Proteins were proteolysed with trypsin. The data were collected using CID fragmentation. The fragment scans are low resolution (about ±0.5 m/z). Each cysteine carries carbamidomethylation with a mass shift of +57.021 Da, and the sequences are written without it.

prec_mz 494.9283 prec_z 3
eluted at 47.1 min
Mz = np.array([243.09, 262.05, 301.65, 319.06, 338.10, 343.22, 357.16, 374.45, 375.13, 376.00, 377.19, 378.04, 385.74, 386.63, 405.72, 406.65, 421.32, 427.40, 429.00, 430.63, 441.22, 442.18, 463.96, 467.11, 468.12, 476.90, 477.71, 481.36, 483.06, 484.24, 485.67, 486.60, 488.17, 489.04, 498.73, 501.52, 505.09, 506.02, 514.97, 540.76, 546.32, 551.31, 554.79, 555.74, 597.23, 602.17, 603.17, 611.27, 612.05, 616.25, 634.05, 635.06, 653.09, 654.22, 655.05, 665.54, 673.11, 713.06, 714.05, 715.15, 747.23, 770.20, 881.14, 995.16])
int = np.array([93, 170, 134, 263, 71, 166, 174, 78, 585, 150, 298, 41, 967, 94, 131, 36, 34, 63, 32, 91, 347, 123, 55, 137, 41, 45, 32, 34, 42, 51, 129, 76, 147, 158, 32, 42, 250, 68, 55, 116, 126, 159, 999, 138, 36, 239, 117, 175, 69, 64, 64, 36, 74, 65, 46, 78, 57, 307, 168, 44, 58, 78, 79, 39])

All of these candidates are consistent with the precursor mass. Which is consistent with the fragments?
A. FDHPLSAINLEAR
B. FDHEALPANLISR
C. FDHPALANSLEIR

B; FDHEALPANLISR. Matched b and y ions: 12 for A, 20 for B and 4 for C.

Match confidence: very strong
Peak assignments:
y2	262.05
y5++	301.65
b6++	357.16
y3	375.13
y3 isotope	376.00
y7++	385.74
b7++	405.72
b8++	441.22
y4	488.17
b10++	554.79
y5 or b11-H2O++	602.17
b11++ or y11++	611.27
b6	713.06
b6 isotope	714.05